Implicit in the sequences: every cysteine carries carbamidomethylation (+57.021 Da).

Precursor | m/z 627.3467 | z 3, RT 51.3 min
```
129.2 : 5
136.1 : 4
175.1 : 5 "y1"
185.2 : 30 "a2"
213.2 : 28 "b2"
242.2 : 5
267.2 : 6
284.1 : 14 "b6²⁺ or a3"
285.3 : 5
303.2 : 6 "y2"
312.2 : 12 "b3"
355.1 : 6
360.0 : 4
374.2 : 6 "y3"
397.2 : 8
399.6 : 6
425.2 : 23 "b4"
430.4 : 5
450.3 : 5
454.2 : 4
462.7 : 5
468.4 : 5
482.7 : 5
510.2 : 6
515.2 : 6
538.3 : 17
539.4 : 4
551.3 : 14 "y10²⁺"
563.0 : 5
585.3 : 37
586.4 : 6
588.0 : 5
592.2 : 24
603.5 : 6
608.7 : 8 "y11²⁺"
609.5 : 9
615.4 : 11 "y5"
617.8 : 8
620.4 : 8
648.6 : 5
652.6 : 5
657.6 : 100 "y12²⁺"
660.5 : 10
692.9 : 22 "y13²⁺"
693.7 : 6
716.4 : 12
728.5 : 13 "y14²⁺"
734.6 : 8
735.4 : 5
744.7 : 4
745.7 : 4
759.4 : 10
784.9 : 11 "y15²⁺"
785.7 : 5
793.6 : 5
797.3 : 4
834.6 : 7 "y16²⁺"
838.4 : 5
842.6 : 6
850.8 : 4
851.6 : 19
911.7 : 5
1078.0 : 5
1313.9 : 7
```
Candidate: VLVLAAPDGDDAQLKAQR
Posterior probability: 99%
Mods: none; Formula: C81H138N24O27; Mass error: +1.0 ppm; Matched intensity: 47%; Bonds covered: 11 of 17

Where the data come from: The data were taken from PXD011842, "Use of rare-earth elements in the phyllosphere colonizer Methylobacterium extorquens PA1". In terms of species, the sample is from Methylorubrum extorquens PA1. Recorded for this sample: strain: PA1; material: bacterial cells; setting: in planta (Arabidopsis thaliana phyllosphere). Enzyme: trypsin. Instrument: Orbitrap Fusion (fragmentation by HCD). Fragment tolerance: 0.5 m/z.